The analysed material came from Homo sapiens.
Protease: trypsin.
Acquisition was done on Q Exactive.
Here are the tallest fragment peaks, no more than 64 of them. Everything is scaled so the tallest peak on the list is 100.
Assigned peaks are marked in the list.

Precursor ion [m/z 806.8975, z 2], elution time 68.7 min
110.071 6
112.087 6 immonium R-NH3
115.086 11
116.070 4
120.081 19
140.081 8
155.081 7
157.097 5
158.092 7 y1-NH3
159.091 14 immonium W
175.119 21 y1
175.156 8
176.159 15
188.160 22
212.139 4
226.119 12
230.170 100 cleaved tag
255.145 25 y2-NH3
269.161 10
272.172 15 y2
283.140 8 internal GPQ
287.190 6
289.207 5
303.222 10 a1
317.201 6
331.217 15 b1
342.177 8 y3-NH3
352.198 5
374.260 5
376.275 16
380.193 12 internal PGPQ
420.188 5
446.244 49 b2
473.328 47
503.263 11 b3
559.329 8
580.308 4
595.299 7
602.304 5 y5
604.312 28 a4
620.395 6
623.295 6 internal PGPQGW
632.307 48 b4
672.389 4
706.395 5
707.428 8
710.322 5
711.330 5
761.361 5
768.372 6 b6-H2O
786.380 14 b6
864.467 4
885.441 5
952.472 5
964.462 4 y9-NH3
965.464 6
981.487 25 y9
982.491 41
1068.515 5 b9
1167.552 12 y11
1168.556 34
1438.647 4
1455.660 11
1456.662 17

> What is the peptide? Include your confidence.
* (tmt)-TDGEPGPQGWSPR | 99%

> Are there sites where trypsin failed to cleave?
No, none.

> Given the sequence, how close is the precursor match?
Error -2.5 ppm vs. calculated m/z 806.8995.